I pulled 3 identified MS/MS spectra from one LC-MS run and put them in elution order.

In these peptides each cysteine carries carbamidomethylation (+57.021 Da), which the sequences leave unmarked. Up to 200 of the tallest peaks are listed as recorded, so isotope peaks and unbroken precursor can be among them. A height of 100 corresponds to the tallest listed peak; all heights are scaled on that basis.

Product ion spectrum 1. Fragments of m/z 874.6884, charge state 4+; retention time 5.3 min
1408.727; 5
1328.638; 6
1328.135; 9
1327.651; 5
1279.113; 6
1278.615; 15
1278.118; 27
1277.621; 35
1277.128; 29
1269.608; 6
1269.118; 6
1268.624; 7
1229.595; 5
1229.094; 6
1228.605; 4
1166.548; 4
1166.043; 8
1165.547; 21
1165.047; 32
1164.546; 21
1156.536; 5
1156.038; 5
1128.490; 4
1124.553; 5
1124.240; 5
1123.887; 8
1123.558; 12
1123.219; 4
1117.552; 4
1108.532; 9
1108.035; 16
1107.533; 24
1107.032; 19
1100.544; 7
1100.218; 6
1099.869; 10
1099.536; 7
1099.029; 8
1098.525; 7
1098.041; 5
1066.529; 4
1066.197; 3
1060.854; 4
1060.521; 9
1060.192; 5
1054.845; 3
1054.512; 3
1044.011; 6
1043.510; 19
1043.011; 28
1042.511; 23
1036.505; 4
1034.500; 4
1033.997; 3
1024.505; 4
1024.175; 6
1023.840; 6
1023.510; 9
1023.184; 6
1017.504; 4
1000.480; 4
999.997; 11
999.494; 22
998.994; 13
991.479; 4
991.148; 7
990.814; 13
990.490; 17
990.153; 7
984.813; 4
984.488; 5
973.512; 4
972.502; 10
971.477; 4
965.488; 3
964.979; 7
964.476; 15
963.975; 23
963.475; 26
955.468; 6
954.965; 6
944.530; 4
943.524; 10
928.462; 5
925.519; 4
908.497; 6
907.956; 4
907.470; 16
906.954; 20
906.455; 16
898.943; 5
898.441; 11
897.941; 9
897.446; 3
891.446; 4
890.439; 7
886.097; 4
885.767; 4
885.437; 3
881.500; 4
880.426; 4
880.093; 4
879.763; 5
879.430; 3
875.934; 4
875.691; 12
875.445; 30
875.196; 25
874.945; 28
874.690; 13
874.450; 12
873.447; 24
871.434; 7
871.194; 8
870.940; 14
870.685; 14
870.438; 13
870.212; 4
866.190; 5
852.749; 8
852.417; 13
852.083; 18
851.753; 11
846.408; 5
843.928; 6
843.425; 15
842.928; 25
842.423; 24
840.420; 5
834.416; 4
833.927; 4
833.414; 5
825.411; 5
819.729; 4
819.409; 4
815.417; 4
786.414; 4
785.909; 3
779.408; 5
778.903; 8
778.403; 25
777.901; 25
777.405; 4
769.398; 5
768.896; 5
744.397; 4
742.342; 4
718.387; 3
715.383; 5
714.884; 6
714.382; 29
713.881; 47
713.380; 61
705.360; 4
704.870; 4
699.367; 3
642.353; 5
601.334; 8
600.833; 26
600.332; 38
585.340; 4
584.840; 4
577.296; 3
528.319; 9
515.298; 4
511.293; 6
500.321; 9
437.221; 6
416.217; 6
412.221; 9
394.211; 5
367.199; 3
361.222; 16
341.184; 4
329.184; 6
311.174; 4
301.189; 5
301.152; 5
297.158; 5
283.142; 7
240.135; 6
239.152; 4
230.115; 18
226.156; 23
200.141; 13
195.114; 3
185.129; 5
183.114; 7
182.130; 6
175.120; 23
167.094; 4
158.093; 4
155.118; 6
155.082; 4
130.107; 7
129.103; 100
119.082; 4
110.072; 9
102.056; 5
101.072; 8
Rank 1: KATQVGEKTPKDESANQEEPEARVPAQSESVR
Est. probability: 99%
Bond coverage: 25 of 31
Protein: Vasodilator-stimulated phosphoprotein (VASP, P50552)
Observed mass: 3494.724 Da
Ion assignments: 101.072 = imm(Q), 102.056 = imm(E), 158.093 = y1-NH3, 175.120 = y1, 182.130 = b2-H2O, 183.114 = b2-NH3, 200.141 = b2, 226.156 = PK internal, 230.115 = TQ internal, 283.142 = ATQ-H2O internal, 297.158 = PAQ internal, 301.152 = ATQ internal, 301.189 = b3, 311.174 = TQV-H2O internal, 329.184 = TQV internal, 341.184 = PKD internal, 361.222 = y3, 412.221 = b4-NH3, 416.217 = GEKT internal, 437.221 = y8²⁺, 500.321 = a5, 511.293 = b5-NH3, 528.319 = b5, 577.296 = y5, 584.840 = b11²⁺, 585.340 = b6, 600.332 = y11²⁺, 600.833 = y11²⁺ iso1, 601.334 = y11²⁺ iso2, 642.353 = b12²⁺, 704.870 = y13-NH3²⁺, 705.360 = y6, 713.380 = y13²⁺, 713.881 = y13²⁺ iso1, 714.382 = y13²⁺ iso2, 714.884 = y13²⁺ iso3, 768.896 = y14-H2O²⁺, 769.398 = y14-NH3²⁺, 777.405 = b15-NH3²⁺, 777.901 = y14²⁺, 778.403 = y14²⁺ iso1, 778.903 = y14²⁺ iso2, 779.408 = y14²⁺ iso3, 785.909 = b15²⁺, 786.414 = b15²⁺ iso1, 819.409 = y22³⁺, 833.414 = y15-H2O²⁺, 833.927 = b16-H2O²⁺, 842.423 = y15²⁺, 842.928 = y15²⁺ iso1, 843.425 = y15²⁺ iso2, 843.928 = y15²⁺ iso3, 851.753 = y23³⁺, 852.083 = y23³⁺ iso1, 852.417 = y23³⁺ iso2, 852.749 = y23³⁺ iso3, 870.438 = prec-NH3⁴⁺, 870.685 = prec-NH3⁴⁺ iso1, 870.940 = prec-NH3⁴⁺ iso2, 871.194 = prec-NH3⁴⁺ iso3, 874.690 = prec⁴⁺, 874.945 = prec⁴⁺ iso1, 875.196 = prec⁴⁺ iso2, 875.445 = prec⁴⁺ iso3, 885.437 = y24³⁺, 885.767 = y24³⁺ iso1, 886.097 = y24³⁺ iso2, 897.446 = y16-H2O²⁺, 906.455 = y16²⁺, 906.954 = b17²⁺, 907.470 = b25³⁺, 925.519 = b9-H2O, 943.524 = b9, 944.530 = b9 iso1, 954.965 = y17-NH3²⁺, 955.468 = y17-NH3²⁺ iso1, 963.475 = y17²⁺, 963.975 = y17²⁺ iso1, 964.476 = y17²⁺ iso2, 964.979 = y17²⁺ iso3, 971.477 = b18²⁺, 990.153 = y27³⁺, 990.490 = y18-NH3²⁺, 998.994 = y18²⁺, 999.494 = y18²⁺ iso1, 999.997 = y18²⁺ iso2, 1023.184 = y28³⁺, 1023.510 = y28³⁺ iso1, 1023.840 = y28³⁺ iso2, 1024.175 = y28³⁺ iso3, 1033.997 = y19-NH3²⁺, 1034.500 = y19-NH3²⁺ iso1, 1042.511 = y19²⁺, 1043.011 = y19²⁺ iso1, 1043.510 = y19²⁺ iso2, 1044.011 = y19²⁺ iso3, 1098.041 = y20-H2O²⁺, 1098.525 = y20-NH3²⁺, 1099.029 = y20-NH3²⁺ iso1, 1099.536 = y20-NH3²⁺ iso2, 1107.032 = y20²⁺, 1107.533 = y20²⁺ iso1, 1108.035 = y20²⁺ iso2, 1108.532 = y20²⁺ iso3, 1123.219 = y31³⁺, 1123.558 = y31³⁺ iso1, 1123.887 = y31³⁺ iso2, 1156.038 = y21-NH3²⁺, 1156.536 = y21-NH3²⁺ iso1, 1164.546 = y21²⁺, 1165.047 = y21²⁺ iso1, 1165.547 = y21²⁺ iso2, 1166.043 = y21²⁺ iso3, 1228.605 = y22²⁺, 1268.624 = y23-NH3²⁺, 1269.118 = y23-NH3²⁺ iso1, 1277.128 = y23²⁺, 1277.621 = y23²⁺ iso1, 1278.118 = y23²⁺ iso2, 1278.615 = y23²⁺ iso3, 1327.651 = y24²⁺, 1408.727 = y13-NH3

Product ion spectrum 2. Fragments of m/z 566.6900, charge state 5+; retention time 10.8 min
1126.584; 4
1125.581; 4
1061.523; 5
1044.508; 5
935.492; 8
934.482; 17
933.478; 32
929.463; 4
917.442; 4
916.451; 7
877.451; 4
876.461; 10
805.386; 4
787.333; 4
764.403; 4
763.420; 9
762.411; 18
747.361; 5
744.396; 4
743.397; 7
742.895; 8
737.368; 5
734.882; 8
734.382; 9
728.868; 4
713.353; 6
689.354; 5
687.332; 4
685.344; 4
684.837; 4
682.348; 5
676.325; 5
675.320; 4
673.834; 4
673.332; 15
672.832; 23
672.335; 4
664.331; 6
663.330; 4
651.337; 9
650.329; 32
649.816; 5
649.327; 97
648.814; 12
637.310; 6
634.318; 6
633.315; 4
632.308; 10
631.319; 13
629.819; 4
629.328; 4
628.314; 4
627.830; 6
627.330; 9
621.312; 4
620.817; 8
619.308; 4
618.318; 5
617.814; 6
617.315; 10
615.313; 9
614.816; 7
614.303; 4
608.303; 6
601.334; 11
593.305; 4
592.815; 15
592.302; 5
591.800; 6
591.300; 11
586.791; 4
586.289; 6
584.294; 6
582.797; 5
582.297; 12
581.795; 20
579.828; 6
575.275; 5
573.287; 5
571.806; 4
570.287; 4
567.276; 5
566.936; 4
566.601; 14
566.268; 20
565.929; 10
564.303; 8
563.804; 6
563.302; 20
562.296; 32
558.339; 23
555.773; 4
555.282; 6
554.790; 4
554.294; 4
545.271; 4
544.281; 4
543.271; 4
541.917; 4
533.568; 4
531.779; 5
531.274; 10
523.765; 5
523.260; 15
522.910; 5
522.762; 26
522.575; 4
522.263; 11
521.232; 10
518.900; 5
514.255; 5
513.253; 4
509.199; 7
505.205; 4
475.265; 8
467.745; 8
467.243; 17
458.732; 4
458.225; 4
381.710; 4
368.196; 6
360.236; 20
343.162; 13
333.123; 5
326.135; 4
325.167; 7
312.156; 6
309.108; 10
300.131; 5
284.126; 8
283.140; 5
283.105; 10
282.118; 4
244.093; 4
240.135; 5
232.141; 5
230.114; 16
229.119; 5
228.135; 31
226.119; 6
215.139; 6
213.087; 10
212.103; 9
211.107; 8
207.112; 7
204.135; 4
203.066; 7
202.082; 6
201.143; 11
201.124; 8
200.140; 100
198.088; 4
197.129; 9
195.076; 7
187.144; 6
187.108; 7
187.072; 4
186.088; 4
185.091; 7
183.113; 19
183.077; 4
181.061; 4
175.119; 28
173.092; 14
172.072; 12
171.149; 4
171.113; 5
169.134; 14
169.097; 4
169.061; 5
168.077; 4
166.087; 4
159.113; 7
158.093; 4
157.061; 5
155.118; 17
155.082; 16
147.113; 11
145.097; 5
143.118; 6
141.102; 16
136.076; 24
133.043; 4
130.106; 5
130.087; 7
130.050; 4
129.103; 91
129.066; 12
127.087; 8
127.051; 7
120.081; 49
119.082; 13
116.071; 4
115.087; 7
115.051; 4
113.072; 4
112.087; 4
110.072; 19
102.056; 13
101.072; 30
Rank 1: NIDPVKNKEINSDQATQGNISSDRGK isolated at M+1
Est. probability: 90%
Bond coverage: 15 of 25
Protein: Sister chromatid cohesion protein PDS5 homolog A (PDS5A, Q29RF7)
Observed mass: 2828.414 Da (M+1 peak)
Ion assignments: 101.072 = imm(Q), 102.056 = imm(E), 112.087 = imm(R-NH3), 129.103 = y1-H2O, 130.087 = y1-NH3, 130.106 = y1-H2O iso1, 145.097 = AT-CO internal, 147.113 = y1, 155.082 = AT-H2O internal, 158.093 = QG-CO internal, 169.134 = PV-CO internal, 172.072 = GN internal, 173.092 = AT internal, 183.113 = IS-H2O internal, 185.091 = DP-CO internal, 186.088 = QG internal, 187.108 = y2-NH3, 197.129 = PV internal, 200.140 = a2, 201.124 = IS internal, 201.143 = a2 iso1, 202.082 = NS internal, 203.066 = SD internal, 204.135 = y2, 211.107 = b2-NH3, 212.103 = TQ-H2O internal, 213.087 = DP internal, 228.135 = b2, 229.119 = ID internal, 230.114 = TQ internal, 244.093 = DQ internal, 300.131 = QGN internal, 312.156 = DPV internal, 325.167 = y6²⁺, 326.135 = b3-NH3, 343.162 = b3, 360.236 = y3, 381.710 = y7²⁺, 467.243 = y9²⁺, 467.745 = y9²⁺ iso1, 475.265 = y4, 522.762 = y10-NH3²⁺, 523.260 = y10-NH3²⁺ iso1, 523.765 = y10-NH3²⁺ iso2, 531.274 = y10²⁺, 531.779 = y10²⁺ iso1, 544.281 = y5-H2O, 545.271 = y5-NH3, 562.296 = y5, 563.302 = y5 iso1, 564.303 = y5 iso2, 573.287 = y11-NH3²⁺, 581.795 = y11²⁺, 582.297 = y11²⁺ iso1, 582.797 = y11²⁺ iso2, 608.303 = y12-H2O²⁺, 617.315 = y12²⁺, 617.814 = y12²⁺ iso1, 618.318 = y12²⁺ iso2, 631.319 = y6-H2O, 632.308 = y6-NH3, 633.315 = y6-NH3 iso1, 649.327 = y6, 650.329 = y6 iso1, 651.337 = y6 iso2, 672.335 = y13-H2O²⁺, 672.832 = y13-NH3²⁺, 673.332 = y13-NH3²⁺ iso1, 673.834 = y13-NH3²⁺ iso2, 734.382 = b13²⁺, 734.882 = b13²⁺ iso1, 762.411 = y7, 763.420 = y7 iso1, 764.403 = b7-NH3, 876.461 = y8, 916.451 = y9-NH3, 933.478 = y9, 934.482 = y9 iso1, 935.492 = y9 iso2, 1044.508 = y10-NH3

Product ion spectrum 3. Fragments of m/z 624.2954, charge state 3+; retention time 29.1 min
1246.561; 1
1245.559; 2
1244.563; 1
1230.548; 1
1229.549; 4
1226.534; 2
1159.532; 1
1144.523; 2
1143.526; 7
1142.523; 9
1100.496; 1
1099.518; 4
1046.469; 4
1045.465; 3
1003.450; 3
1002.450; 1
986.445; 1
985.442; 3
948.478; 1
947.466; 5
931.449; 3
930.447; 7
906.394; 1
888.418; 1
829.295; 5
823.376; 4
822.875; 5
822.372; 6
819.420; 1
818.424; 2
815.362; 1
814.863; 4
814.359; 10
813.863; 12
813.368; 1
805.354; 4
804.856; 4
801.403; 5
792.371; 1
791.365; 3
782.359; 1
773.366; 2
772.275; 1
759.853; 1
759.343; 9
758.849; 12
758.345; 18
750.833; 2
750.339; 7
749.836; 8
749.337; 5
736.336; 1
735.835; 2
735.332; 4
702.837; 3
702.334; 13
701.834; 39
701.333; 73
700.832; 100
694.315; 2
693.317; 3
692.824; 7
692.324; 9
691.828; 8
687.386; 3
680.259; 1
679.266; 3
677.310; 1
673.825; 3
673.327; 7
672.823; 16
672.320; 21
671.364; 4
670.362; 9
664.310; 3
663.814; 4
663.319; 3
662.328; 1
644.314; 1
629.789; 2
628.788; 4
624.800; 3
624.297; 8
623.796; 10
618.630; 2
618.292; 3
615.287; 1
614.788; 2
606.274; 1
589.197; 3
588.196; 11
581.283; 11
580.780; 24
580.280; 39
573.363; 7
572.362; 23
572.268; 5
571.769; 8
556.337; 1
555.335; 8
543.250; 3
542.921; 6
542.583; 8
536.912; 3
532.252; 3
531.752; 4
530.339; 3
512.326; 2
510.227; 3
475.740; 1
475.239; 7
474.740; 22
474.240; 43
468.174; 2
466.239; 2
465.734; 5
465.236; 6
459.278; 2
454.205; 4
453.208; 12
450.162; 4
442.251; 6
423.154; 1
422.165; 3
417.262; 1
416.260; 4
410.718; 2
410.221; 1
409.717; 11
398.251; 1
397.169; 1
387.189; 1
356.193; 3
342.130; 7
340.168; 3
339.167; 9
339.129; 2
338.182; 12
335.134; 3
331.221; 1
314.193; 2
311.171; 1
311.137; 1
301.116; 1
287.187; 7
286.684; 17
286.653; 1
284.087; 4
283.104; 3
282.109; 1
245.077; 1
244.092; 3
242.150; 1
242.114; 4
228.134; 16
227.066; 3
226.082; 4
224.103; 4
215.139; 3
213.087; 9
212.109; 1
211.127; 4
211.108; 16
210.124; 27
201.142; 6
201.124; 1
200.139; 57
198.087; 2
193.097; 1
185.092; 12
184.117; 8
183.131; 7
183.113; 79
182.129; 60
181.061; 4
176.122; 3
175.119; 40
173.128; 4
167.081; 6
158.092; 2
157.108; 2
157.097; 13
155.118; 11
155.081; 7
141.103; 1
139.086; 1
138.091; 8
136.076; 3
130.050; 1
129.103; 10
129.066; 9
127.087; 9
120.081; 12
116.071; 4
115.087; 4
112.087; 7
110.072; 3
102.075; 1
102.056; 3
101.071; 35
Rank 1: QVQN(+0.98)GPSPDEMDIQRR
Est. probability: 99%
Bond coverage: 13 of 15
Protein: Ena/VASP-like protein (EVL, Q9UI08)
Observed mass: 1869.864 Da
Ion assignments: 101.071 = a1, 102.056 = imm(E), 102.075 = a1 iso1, 112.087 = imm(R-NH3), 127.087 = GP-CO internal, 155.081 = GP internal, 157.097 = PS-CO internal, 157.108 = y1-H2O, 158.092 = y1-NH3, 167.081 = PS-H2O internal, 175.119 = y1, 176.122 = y1 iso1, 185.092 = PS internal, 200.139 = a2, 201.142 = a2 iso1, 210.124 = b2-H2O, 211.108 = b2-NH3, 211.127 = b2-H2O iso1, 212.109 = b2-NH3 iso1, 213.087 = PD internal, 224.103 = GPS-H2O internal, 227.066 = DE-H2O internal, 228.134 = b2, 242.114 = GPS internal, 242.150 = IQ internal, 244.092 = QN(+0.98) internal, 245.077 = DE internal, 286.684 = y4²⁺, 287.187 = y4²⁺ iso1, 301.116 = QN(+0.98)G internal, 314.193 = y2-NH3, 331.221 = y2, 338.182 = b3-H2O, 339.167 = b3-NH3, 340.168 = b3-NH3 iso1, 342.130 = PDE internal, 356.193 = b3, 397.169 = PSPD internal, 398.251 = IQR internal, 409.717 = y6²⁺, 410.221 = y6²⁺ iso1, 442.251 = y3-NH3, 453.208 = b4-H2O, 459.278 = y3, 465.236 = y7-H2O²⁺, 465.734 = y7-H2O²⁺ iso1, 466.239 = y7-H2O²⁺ iso2, 474.240 = y7²⁺, 474.740 = y7²⁺ iso1, 475.239 = y7²⁺ iso2, 475.740 = y7²⁺ iso3, 510.227 = b5-H2O, 531.752 = y8²⁺, 532.252 = y8²⁺ iso1, 555.335 = y4-NH3, 556.337 = y4-NH3 iso1, 571.769 = y9-NH3²⁺, 572.268 = y9-NH3²⁺ iso1, 572.362 = y4, 573.363 = y4 iso1, 580.280 = y9²⁺, 580.780 = y9²⁺ iso1, 581.283 = y9²⁺ iso2, 588.196 = PDEMD internal, 589.197 = PDEMD internal iso1, 614.788 = y10-H2O²⁺, 615.287 = y10-H2O²⁺ iso1, 618.292 = prec-H2O³⁺, 618.630 = prec-H2O³⁺ iso1, 624.297 = prec³⁺, 663.319 = y11-H2O²⁺, 663.814 = y11-NH3²⁺, 664.310 = y11-NH3²⁺ iso1, 670.362 = y5-NH3, 671.364 = y5-NH3 iso1, 672.320 = y11²⁺, 672.823 = y11²⁺ iso1, 673.327 = y11²⁺ iso2, 673.825 = y11²⁺ iso3, 687.386 = y5, 691.828 = y12-H2O²⁺, 692.324 = y12-NH3²⁺, 692.824 = y12-NH3²⁺ iso1, 700.832 = y12²⁺, 701.333 = y12²⁺ iso1, 701.834 = y12²⁺ iso2, 702.334 = y12²⁺ iso3, 749.337 = y13-H2O²⁺, 749.836 = y13-NH3²⁺, 750.339 = y13-NH3²⁺ iso1, 758.345 = y13²⁺, 758.849 = y13²⁺ iso1, 791.365 = b8-H2O, 792.371 = b8-H2O iso1, 801.403 = y6-NH3, 813.368 = y14-H2O²⁺, 813.863 = y14-NH3²⁺, 814.359 = y14-NH3²⁺ iso1, 814.863 = y14-NH3²⁺ iso2, 815.362 = y14-NH3²⁺ iso3, 818.424 = y6, 819.420 = y6 iso1, 822.372 = y14²⁺, 822.875 = y14²⁺ iso1, 823.376 = y14²⁺ iso2, 906.394 = b9-H2O, 930.447 = y7-NH3, 931.449 = y7-NH3 iso1, 947.466 = y7, 1045.465 = y8-NH3, 1046.469 = y8-NH3 iso1, 1142.523 = y9-NH3, 1143.526 = y9-NH3 iso1, 1144.523 = y9-NH3 iso2, 1229.549 = y10-NH3, 1230.548 = y10-NH3 iso1

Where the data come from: The material is from Homo sapiens. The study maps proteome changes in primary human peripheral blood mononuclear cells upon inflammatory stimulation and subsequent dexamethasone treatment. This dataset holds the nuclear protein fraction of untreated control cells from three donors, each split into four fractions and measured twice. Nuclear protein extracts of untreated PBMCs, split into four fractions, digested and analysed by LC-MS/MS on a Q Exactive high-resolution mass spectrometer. Sample details: material: peripheral blood mononuclear cells; treatment: untreated control; extract: nuclear proteins; method: Q Exactive LC-MS/MS. The proteins underwent trypsin digestion. The method of fragmentation was HCD.